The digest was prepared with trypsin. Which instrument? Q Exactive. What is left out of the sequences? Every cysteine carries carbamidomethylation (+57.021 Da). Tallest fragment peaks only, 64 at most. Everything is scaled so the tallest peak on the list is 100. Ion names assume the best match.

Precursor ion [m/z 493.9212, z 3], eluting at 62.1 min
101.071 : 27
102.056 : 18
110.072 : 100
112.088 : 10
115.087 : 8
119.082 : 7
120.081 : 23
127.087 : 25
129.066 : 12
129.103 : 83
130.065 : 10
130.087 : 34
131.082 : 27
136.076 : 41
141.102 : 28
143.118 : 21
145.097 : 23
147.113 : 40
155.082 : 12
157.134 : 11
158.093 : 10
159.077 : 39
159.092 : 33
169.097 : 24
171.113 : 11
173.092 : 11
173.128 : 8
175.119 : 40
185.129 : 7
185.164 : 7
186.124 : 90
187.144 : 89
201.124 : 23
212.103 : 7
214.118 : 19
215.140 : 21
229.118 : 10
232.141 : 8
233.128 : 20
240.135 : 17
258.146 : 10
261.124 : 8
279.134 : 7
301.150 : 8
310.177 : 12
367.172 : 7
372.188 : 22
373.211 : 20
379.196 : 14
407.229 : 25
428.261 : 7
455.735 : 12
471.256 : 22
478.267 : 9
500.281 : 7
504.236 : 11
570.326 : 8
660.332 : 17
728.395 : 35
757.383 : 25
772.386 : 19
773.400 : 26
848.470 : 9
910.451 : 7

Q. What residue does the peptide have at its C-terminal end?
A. Lysine, K.

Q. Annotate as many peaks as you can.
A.
y1 +K 147.113
y2 +Y 310.177
y3 +P 407.229
y4 +A 478.267
y7 +GTH 773.400
y8 +H 910.451
y8²⁺ 455.735
b2 +NV 214.118
y1-H2O 129.103
y1-NH3 130.087
a2 186.124
internal GTHA 367.172
immonium H 110.072
immonium Y 136.076
immonium W 159.092

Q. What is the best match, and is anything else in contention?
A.
1. NVVAWHGTHAPYK (0.99)